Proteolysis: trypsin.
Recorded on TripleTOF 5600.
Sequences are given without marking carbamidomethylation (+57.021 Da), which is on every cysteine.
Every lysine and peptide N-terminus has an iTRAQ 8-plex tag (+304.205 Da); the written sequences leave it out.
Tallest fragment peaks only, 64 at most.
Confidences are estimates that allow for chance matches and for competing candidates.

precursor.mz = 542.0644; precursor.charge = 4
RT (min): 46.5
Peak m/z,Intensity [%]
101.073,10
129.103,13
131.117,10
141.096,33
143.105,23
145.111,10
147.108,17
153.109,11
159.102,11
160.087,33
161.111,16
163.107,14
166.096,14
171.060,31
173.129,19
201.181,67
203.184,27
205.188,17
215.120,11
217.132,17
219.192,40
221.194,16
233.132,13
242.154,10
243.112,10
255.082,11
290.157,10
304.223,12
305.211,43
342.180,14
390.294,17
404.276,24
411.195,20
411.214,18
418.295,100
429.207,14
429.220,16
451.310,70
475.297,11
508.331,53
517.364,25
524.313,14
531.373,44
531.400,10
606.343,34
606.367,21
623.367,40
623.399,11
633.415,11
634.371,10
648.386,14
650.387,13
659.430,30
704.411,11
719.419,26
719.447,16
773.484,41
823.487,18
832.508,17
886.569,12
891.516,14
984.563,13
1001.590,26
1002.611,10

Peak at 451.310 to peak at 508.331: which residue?
Spacing 57.021 -> glycine (G), residue mass 57.021.

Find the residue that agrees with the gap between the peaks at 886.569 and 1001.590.
A residue mass of 115.027, that of aspartate (D), matches the observed gap of 115.021.

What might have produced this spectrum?
ILQNLDPPFSIDGK (near certain, 99%)

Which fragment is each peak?
whole tag = 305.211, internal-PPF = 342.180, a1+ = 390.294, b1+ = 418.295, y1+ = 451.310, y2+ = 508.331, b2+ = 531.373, y3-NH3+ = 606.343, y3+ = 623.367, b3+ = 659.430, y4-NH3+ = 719.419, b4+ = 773.484, y5+ = 823.487, b5+ = 886.569, b6-NH3+ = 984.563, b6+ = 1001.590

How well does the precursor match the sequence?
Error -3.2 ppm vs. calculated m/z 542.0661.

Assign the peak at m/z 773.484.
It is b4+ at m/z 773.484: the first 4 residues (ILQN), charge 1+.

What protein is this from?
RNA binding motif protein 6 (Rbm6, S4R1W5), residues 715 to 728.